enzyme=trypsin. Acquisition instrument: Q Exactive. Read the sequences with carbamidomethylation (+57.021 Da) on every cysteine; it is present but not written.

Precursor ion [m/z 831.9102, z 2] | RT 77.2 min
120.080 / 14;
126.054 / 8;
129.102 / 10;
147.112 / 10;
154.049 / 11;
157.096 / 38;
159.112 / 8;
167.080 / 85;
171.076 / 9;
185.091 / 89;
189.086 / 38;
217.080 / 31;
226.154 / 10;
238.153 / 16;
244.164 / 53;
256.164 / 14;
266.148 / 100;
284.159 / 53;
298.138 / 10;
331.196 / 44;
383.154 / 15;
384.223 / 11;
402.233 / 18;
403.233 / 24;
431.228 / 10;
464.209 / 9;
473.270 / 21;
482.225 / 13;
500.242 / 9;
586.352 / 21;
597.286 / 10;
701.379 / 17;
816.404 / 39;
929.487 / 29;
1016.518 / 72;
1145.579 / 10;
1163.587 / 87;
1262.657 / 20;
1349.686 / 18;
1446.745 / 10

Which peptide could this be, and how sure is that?
SEPSVFSIDDLAASPK [0.99]

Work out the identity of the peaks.
immonium F 120.08, y(1)-H2O+ 129.10, y(1)+ 147.11, int(PS-CO) 157.10, int(PS-H2O) 167.08, int(PS) 185.09, a(2)+ 189.09, b(2)+ 217.08, y(2)-H2O+ 226.15, y(2)+ 244.16, int(LAA) 256.16, int(PSV-H2O) 266.15, int(PSV) 284.16, y(3)+ 331.20, b(4)-H2O+ 383.15, y(4)-H2O+ 384.22, y(4)+ 402.23, int(PSVF) 431.23, y(5)+ 473.27, b(5)-H2O+ 482.23, y(6)+ 586.35, y(7)+ 701.38, y(8)+ 816.40, y(9)+ 929.49, y(10)+ 1016.52, y(11)-H2O+ 1145.58, y(11)+ 1163.59, y(12)+ 1262.66, y(13)+ 1349.69, y(14)+ 1446.75

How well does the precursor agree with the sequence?
The theoretical m/z is 831.9147, which gives an error of -5.4 ppm.

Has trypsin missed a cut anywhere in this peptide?
None were missed.

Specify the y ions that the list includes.
y1, y2, y3, y4, y5, y6, y7, y8, y9, y10, y11, y12, y13 and y14.

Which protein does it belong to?
EVE domain-containing protein (NITMOv2_4415, A0A0K2GIL6), residues 19 to 34.